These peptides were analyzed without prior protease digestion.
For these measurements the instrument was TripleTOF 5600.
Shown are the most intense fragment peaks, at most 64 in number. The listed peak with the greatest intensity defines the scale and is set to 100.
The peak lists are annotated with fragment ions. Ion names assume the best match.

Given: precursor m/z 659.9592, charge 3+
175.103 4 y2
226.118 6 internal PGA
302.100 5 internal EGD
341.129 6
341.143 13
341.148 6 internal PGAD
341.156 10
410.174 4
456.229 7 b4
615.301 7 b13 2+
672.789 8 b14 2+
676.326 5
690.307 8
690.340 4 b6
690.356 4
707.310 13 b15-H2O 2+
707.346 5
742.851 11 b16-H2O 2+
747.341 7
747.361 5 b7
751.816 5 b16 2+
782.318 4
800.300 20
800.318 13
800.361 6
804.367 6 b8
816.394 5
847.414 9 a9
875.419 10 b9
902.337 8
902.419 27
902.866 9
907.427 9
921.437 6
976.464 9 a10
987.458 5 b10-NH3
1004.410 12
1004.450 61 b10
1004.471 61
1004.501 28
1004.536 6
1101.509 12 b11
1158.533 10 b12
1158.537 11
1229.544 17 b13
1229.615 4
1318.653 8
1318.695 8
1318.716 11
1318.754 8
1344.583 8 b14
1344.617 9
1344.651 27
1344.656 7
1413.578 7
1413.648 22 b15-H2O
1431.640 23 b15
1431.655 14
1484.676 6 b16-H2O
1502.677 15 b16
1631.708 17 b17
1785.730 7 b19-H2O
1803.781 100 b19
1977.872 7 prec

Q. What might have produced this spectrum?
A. PPFNPHGGAEPGADSAEGDVG [firm]

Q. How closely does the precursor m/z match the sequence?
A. Error in ppm: +2.9 (calculated m/z 659.9573).